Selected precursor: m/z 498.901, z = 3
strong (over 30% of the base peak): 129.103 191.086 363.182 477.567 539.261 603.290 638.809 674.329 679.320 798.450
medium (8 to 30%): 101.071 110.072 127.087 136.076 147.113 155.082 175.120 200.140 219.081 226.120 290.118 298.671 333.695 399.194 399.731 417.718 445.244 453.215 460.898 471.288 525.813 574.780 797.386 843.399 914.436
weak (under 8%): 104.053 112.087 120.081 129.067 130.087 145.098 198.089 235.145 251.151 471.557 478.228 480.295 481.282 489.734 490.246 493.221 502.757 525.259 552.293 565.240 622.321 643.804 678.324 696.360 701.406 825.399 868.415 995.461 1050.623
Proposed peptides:
- M[Oxidation]AAGAGADRISDGMR (confidence 99%)
PTMs: oxidation on M1; Elemental formula: C57H99N21O22S2; Calculated mass: 1493.6715 Da; Explained intensity: 49%; Bonds covered: 10 of 14; Protein: Large ribosomal subunit protein uL16 (rpl10e, Q6LXR0); Protein's organism: Methanococcus maripaludis; Neutral mass: 1493.681 Da; Order not shown by the fragments: G6-D8, S11-D12, G13-M14
What each peak is: 101.071: AG-CO internal, 104.053: imm. M, 112.087: imm. R-NH3, 129.067: AG internal, 155.082: b2-CH4SO, 175.120: y1, 191.086: a2, 219.081: b2, 226.120: b3-CH4SO, 290.118: b3, 363.182: y3, 417.718: y7^2, 477.567: p-CH4SO^3, 493.221: p-NH3^3, 539.261: y10^2, 565.240: y5, 574.780: y11^2, 603.290: y12^2, 638.809: y13^2, 674.329: y14^2, 678.324: y6

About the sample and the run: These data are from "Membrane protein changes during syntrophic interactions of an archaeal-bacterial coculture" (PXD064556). The study's record names Nitratidesulfovibrio vulgaris str. Hildenborough and Methanococcus maripaludis S2. Recorded for this sample: material: whole cells; medium: CCMA medium, anaerobic, 37 °C; time: stationary phase. Digestion of the proteins employed trypsin. Instrument: Orbitrap Exploris 480; fragmentation: HCD.